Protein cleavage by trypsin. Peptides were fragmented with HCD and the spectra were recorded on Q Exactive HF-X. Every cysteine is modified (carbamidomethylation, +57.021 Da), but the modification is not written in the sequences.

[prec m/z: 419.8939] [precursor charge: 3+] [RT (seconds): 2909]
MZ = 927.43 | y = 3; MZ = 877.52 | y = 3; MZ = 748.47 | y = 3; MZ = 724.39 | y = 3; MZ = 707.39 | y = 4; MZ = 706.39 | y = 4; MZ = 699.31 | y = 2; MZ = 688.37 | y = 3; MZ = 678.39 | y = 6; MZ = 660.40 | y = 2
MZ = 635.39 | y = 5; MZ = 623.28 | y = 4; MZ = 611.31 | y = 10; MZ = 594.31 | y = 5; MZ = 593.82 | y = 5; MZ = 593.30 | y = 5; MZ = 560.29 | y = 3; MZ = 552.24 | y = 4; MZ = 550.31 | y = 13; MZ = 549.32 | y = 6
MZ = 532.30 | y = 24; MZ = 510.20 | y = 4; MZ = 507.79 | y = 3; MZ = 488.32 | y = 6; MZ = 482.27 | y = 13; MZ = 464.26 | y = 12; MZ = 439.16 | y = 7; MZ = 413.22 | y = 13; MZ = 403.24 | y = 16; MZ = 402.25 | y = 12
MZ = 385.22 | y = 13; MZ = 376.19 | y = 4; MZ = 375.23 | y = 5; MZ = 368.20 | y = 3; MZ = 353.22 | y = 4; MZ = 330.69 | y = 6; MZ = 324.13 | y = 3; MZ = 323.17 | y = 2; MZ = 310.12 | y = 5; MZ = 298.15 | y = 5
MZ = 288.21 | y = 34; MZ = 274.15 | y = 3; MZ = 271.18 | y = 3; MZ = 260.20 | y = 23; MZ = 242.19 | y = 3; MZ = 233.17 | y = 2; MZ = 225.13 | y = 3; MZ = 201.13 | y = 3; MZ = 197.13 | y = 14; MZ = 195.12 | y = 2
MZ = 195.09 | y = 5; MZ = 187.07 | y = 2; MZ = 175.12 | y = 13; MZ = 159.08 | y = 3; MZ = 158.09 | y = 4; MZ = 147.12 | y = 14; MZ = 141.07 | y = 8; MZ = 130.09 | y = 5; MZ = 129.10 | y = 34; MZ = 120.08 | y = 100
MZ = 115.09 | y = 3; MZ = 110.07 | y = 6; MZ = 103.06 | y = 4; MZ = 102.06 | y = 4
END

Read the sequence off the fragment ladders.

Neutral mass 1256.660 Da (precursor m/z 419.8939, 3+).

The y ions, taken from the C-terminus, build up from water plus a proton (19.018):
y1 147.12: +128.10 = K
y2 260.20: +113.08 = L/I
y3 375.23: +115.03 = D
y4 488.32: +113.09 = L/I
y5 635.39: +147.07 = F
y6 748.47: +113.08 = L/I
y7 877.52: +129.05 = E
Interval from the last y ion to the full peptide (MH+): 380.15 = a gap that this step does not resolve

b ladder from the N-terminus, baseline proton = 1.007:
b(n) 187.07: +186.06 = a gap consistent with W, or A + D, or E + G
b(n) 510.20: +323.13 = a gap consistent with H + W
b(n) 623.28: +113.08 = L/I

The complement of y 877.52 lies 194.08 from b 187.07: a gap consistent with G + H

These singly charged ions give only part of the sequence: [186.06][194.08]ELFLDLK. Each L may be isoleucine.

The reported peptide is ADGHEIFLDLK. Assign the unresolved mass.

- AD: calculated 186.064, observed 186.06
- GH: calculated 194.080, observed 194.08
Calculated mass 1256.640 Da; observed 1256.660 Da.

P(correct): 0.99
Assignments:
* 102.06 = imm E
* 110.07 = imm H
* 120.08 = imm F
* 129.10 = y1-18
* 130.09 = y1-17
* 147.12 = y1
* 159.08 = a2
* 187.07 = b2
* 242.19 = y2-18
* 260.20 = y2
* 310.12 = int. DGH
* 375.23 = y3
* 376.19 = int. FLD
* 439.16 = int. DGHE
* 488.32 = y4
* 507.79 = y8^2+
* 510.20 = b5
* 593.82 = y10^2+
* 594.31 = y10^2+ isotope
* 623.28 = b6
* 635.39 = y5
* 748.47 = y6
* 877.52 = y7